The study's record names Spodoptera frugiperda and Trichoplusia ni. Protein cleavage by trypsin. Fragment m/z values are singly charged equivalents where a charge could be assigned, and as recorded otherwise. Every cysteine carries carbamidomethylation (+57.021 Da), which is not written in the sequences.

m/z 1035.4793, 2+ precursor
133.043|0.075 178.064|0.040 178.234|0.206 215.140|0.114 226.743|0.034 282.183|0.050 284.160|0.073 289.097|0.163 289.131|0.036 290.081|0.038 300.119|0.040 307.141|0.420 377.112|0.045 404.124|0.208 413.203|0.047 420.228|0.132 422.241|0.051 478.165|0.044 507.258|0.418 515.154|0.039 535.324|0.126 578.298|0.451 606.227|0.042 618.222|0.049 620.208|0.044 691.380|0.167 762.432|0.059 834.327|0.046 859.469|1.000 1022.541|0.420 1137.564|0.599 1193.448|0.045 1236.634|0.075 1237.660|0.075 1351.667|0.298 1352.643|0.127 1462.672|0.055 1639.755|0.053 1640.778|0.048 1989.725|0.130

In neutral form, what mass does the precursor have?
2068.944 Da, where the mass equals 2 times (m/z − 1.00728).

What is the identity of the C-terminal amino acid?
K, lysine.

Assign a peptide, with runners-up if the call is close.
1) ITSECQDVDYPAIASICK, probability 99%

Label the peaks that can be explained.
* 307.141 = y2
* 420.228 = y3
* 507.258 = y4
* 578.298 = y5
* 691.380 = y6
* 762.432 = y7
* 859.469 = y8
* 1022.541 = y9
* 1137.564 = y10
* 1236.634 = y11
* 1351.667 = y12
* 1639.755 = y14
* 215.140 = b2
* 834.327 = b7
* 289.131 = y2-H2O
* 1462.672 = y13-NH3
* 284.160 = b3-H2O
* 413.203 = b4-H2O
* 282.183 = int(PAI)
* 289.097 = int(CQ)
* 290.081 = int(EC)
* 377.112 = int(SEC)
* 404.124 = int(CQD)
* 133.043 = immonium C(cam)

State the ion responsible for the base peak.
The identity of the m/z 859.469 peak is y8: the last 8 residues (PAIASICK), charge 1+.